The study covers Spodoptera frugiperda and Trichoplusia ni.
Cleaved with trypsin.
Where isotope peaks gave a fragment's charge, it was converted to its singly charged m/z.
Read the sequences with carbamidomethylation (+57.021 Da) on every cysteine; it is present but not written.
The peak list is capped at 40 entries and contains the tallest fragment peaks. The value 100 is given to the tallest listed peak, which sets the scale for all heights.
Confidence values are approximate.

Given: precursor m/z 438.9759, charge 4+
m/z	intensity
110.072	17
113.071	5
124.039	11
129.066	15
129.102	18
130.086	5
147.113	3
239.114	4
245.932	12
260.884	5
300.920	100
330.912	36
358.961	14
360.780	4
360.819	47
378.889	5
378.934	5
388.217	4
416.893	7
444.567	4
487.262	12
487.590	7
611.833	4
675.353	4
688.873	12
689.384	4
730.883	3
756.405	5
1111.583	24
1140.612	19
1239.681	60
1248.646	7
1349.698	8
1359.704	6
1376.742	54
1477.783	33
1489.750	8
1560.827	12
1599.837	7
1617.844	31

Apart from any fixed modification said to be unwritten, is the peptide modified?
Yes. Modification(s): oxidation on M3.

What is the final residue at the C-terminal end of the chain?
K = lysine.

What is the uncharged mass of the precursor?
That works out to 1751.874 Da: (m/z − 1.00728) × 4.

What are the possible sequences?
  AGM[+15.9949]THVVREPDRPGSK (99%)

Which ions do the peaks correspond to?
y1 +K	147.11
y4 +PGS	388.22
y7 +PDR	756.41
y10 +VRE	1140.61
y11 +V	1239.68
y12 +H	1376.74
y12++	688.87
y13 +T	1477.78
b2 +AG	129.07
y1-H2O	129.10
y1-NH3	130.09
y11-NH3++	611.83
y12-NH3	1359.70
y13-NH3++	730.88
y14-CH4SO	1560.83
y15-CH4SO	1617.84
imm. H	110.07

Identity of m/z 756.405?
The peak at m/z 756.405 belongs to y7, i.e. the last 7 residues (PDRPGSK), charge 1+.

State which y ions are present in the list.
y1, y4, y7, y10, y11, y12 and y13.

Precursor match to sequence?
Error +0.5 ppm vs. calculated m/z 438.9757.

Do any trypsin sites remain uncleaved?
1 found, after R8.